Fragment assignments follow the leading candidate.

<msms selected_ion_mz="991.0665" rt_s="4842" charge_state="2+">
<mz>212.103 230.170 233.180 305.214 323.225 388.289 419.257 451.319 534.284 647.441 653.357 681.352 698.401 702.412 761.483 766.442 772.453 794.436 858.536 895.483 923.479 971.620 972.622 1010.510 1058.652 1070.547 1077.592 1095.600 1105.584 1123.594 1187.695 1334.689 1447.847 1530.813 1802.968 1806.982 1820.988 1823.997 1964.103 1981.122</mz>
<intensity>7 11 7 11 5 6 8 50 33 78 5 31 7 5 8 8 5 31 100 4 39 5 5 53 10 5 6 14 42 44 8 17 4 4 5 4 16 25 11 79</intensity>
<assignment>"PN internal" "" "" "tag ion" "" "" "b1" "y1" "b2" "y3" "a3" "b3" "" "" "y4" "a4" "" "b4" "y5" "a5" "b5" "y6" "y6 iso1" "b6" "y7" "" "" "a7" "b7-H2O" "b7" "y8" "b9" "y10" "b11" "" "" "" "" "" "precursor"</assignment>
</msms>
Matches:
* (+304.21)-NDFIESLPNPVK(+304.21) [0.99]
Modifications: a TMTpro tag on the N-terminus and a TMTpro tag on K12 | Molecular formula: C78[13C]14H147N17[15N]4O26 | Theoretical neutral mass: 1980.1177 Da | Intensity explained: 86% | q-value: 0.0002

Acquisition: Sample source (organism): Rattus norvegicus. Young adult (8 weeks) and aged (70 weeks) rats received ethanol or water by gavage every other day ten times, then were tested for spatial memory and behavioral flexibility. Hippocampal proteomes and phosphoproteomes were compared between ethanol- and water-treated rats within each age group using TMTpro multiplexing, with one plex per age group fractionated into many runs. Sample details: material: hippocampus; time: aged (70 weeks old at start); tmt mix: ethanol gavage and water gavage rats; fraction: 17. Enzyme used for proteolysis: trypsin. Acquisition instrument: Q Exactive HF.